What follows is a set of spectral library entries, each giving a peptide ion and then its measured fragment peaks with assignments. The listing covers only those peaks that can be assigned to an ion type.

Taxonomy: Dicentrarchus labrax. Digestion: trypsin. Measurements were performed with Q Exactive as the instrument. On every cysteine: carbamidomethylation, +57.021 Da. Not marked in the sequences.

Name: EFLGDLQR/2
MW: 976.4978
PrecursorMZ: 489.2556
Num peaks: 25
84.045 6 immonium E-18
86.097 100 immonium L/I
101.071 3 immonium Q
102.055 5 a(1)
112.087 1 immonium R-17
120.081 24 immonium F
143.118 3 internal-LG-28
158.092 1 y(1)-17
171.113 4 internal-LG
175.119 12 y(1)
242.150 1 internal-LQ
249.123 38 a(2)
259.108 6 b(2)-18
277.118 11 b(2)
286.138 6 internal-LGD
286.151 2 y(2)-17
303.177 6 y(2)
372.191 4 b(3)-18
399.235 2 y(3)-17
416.261 25 y(3)
531.288 9 y(4)
570.300 1 y(5)-18
571.280 2 y(5)-17
588.309 50 y(5)
701.393 18 y(6)
Certainty: confident, 99%

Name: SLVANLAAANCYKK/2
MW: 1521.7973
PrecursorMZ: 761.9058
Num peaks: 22
129.102 24 y(1)-18
147.113 12 y(1)
171.113 19 internal-VA
173.129 62 a(2)
201.124 100 b(2)
275.208 12 y(2)
282.181 12 b(3)-18
285.156 20 internal-VAN
299.171 16 internal-ANL
300.192 30 b(3)
468.244 26 b(5)-17
485.270 10 b(5)
581.329 15 b(6)-17
598.358 12 b(6)
653.331 10 y(12)-17^2
712.345 16 y(5)
783.382 26 y(6)
854.419 57 y(7)
925.454 94 y(8)
1038.541 18 y(9)
1152.577 24 y(10)
1223.614 34 y(11)
Certainty: confident, 99%

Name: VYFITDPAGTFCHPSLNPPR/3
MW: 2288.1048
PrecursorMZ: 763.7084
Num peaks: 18
175.119 18 y(1)
235.144 100 a(2)
263.139 95 b(2)
369.224 37 y(3)
410.207 42 b(3)
483.266 13 y(4)
691.835 13 y(12)^2
727.353 13 y(13)^2
767.373 13 y(14)-17^2
775.879 73 y(14)^2
780.436 94 y(7)
883.916 14 y(16)^2
917.494 21 y(8)
1077.515 26 y(9)
1224.593 12 y(10)
1225.594 14 y(10) M+1
1382.655 13 y(12)
1550.755 12 y(14)
Certainty: confident, 99%

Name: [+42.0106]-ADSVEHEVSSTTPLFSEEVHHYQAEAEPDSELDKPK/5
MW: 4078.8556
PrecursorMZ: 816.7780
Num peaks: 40
298.104 15 b(3)-18
316.114 15 b(3)
358.213 9 internal-PLF
372.260 30 y(3)
397.173 16 b(4)-18
415.182 8 b(4)
429.161 7 internal-EPDS
487.288 17 y(4)
498.717 11 b(9)^2
514.767 50 y(9)^2
542.244 7 internal-PDSEL
570.283 7 y(10)-18^2
600.372 22 y(5)
634.275 34 b(12)-18^2
657.272 15 internal-PDSELD
681.277 12 b(6)
703.328 7 internal-PLFSEE
729.413 10 y(6)
784.360 15 y(20)^3
810.325 51 b(7)
862.398 9 y(22)^3
909.394 70 b(8)
931.474 17 y(8)
932.443 12 y(24)^3
932.777 33 y(24)^3 M+1
978.418 20 b(9)-18
996.426 36 b(9)
1028.526 100 y(9)
1065.452 23 b(10)-18
1083.460 9 b(10)
1157.577 16 y(10)
1166.496 32 b(11)-18
1219.553 11 y(21)^2
1228.614 14 y(11)
1267.543 21 b(12)-18
1285.556 11 b(12)
1293.093 11 y(22)^2
1293.599 21 y(22)^2 M+1
1357.643 7 y(12)
1428.677 9 y(13)
Certainty: confident, 99%